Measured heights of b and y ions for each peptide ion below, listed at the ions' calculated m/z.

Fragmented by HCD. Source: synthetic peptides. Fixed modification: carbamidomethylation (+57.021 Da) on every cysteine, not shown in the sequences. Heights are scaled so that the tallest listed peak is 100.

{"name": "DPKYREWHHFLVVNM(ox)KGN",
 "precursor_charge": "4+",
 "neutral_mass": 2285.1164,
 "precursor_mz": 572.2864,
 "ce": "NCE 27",
 "masses": [133.061, 190.082, 213.087, 290.131, 318.177, 339.666, 389.200, 417.200, 445.742, 465.213, 466.223, 503.918, 504.245, 519.276, 536.940, 556.767, 569.963, 579.255, 587.805, 625.297, 649.321, 678.324, 692.020, 698.831, 699.688, 718.695, 724.370, 755.373, 777.392, 804.907, 854.441, 890.476, 911.463],
 "heights": [29, 6, 3, 7, 13, 23, 7, 16, 5, 16, 64, 70, 65, 4, 50, 22, 14, 100, 4, 43, 11, 71, 15, 42, 4, 3, 5, 36, 35, 43, 11, 15, 13],
 "label": ["y1", "y2", "b2", "y5^2", "y3", "y6^2", "y7^2", "b9^3", "y8^2", "y4", "b10^3", "b11^3", "b4", "y9^2", "b12^3", "b8^2", "b13^3", "y5", "y10^2", "b9^2", "y15^3", "y6", "y16^3", "b10^2", "b16^3", "b17^3", "y17^3", "b11^2", "y7", "b12^2", "b13^2", "y8", "b14^2"]}

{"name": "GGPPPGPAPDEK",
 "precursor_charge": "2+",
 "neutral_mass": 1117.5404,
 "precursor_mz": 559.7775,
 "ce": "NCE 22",
 "masses": [115.050, 147.113, 212.103, 276.155, 309.156, 391.182, 405.703, 406.208, 454.230, 463.230, 488.235, 502.756, 531.267, 559.272, 560.283, 631.320, 656.325, 713.346, 728.373, 810.399, 843.400, 907.452, 972.442, 1004.505],
 "heights": [1, 1, 14, 4, 8, 1, 1, 1, 3, 2, 5, 100, 1, 3, 54, 4, 3, 1, 1, 14, 2, 20, 1, 1],
 "label": ["b2", "y1", "b3", "y2", "b4", "y3", "y8^2", "b5", "y9^2", "b6", "y4", "y10^2", "y11^2", "y5", "b7", "b8", "y6", "y7", "b9", "y8", "b10", "y9", "b11", "y10"]}

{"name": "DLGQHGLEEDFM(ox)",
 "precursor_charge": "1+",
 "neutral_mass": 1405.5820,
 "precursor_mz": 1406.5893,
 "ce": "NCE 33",
 "masses": [166.053, 229.118, 286.140, 313.122, 414.198, 428.149, 551.257, 608.279, 721.363, 850.405, 856.339, 979.448, 993.398, 1094.475, 1178.478, 1241.543, 1291.562],
 "heights": [9, 26, 6, 10, 14, 5, 67, 100, 73, 58, 4, 41, 25, 60, 6, 15, 3],
 "label": ["y1", "b2", "b3", "y2", "b4", "y3", "b5", "b6", "b7", "b8", "y7", "b9", "y8", "b10", "y10", "b11", "y11"]}

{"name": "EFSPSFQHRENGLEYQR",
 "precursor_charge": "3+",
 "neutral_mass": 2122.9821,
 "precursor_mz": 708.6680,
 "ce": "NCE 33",
 "masses": [175.119, 277.118, 298.145, 364.150, 466.241, 582.791, 595.283, 651.321, 708.367, 715.350, 765.389, 788.884, 832.400, 879.432, 880.927, 924.443, 997.977, 1008.474],
 "heights": [11, 13, 1, 2, 8, 14, 6, 27, 17, 23, 6, 26, 42, 4, 100, 60, 2, 5],
 "label": ["y1", "b2", "y4^2", "b3", "y3", "y9^2", "y4", "y10^2", "y5", "y11^2", "y6", "y12^2", "y13^2", "y7", "y14^2", "y15^2", "y16^2", "y8"]}